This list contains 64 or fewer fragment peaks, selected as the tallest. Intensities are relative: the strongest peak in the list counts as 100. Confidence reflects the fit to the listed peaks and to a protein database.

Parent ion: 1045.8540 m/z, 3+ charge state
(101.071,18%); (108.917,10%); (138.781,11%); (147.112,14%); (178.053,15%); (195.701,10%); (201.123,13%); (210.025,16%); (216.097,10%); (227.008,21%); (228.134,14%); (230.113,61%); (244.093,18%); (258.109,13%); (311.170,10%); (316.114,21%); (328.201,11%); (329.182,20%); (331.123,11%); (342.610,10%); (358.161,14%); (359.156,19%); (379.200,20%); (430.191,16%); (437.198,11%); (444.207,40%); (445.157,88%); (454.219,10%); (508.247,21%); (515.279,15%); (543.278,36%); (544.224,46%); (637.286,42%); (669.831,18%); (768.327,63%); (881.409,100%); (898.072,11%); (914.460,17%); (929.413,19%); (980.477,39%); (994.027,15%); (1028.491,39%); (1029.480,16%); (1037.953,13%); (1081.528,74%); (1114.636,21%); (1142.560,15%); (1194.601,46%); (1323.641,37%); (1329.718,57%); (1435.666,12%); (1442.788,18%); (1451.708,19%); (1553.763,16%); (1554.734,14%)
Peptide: LSDQVQEEVLNTQVTQELTVLMEETMK
How sure: almost certain
Modifications: none | Elemental formula: C132H223N33O50S2 | Monoisotopic mass: 3134.5363 Da | Precursor error: +1.2 ppm | Backbone bonds with an ion: 16 of 26 | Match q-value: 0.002 | Protein: Apolipoprotein E (NOP53, A0ABI7Y791) | Residues: 59-85 | Specificity: one end was not made by the enzyme
Assignments:
- 147.112: y1
- 379.200: y3
- 508.247: y4
- 637.286: y5
- 768.327: y6
- 881.409: y7
- 980.477: y8
- 1081.528: y9
- 1194.601: y10
- 1323.641: y11
- 1451.708: y12
- 201.123: b2
- 444.207: b4
- 543.278: b5
- 929.413: b8
- 1028.491: b9
- 515.279: a5
- 216.097: int. NT
- 228.134: int. QV
- 230.113: int. TQ
- 244.093: int. DQ
- 258.109: int. QE
- 311.170: int. LNT-H2O
- 329.182: int. LNT
- 331.123: int. SDQ
- 358.161: int. EEV
- 359.156: int. TQE
- 430.191: int. SDQV
- 101.071: imm Q

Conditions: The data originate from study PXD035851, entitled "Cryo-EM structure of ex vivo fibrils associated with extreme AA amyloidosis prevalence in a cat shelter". The specimen is from Felis catus. Digested with trypsin. Instrument = Q Exactive; fragmentation = HCD.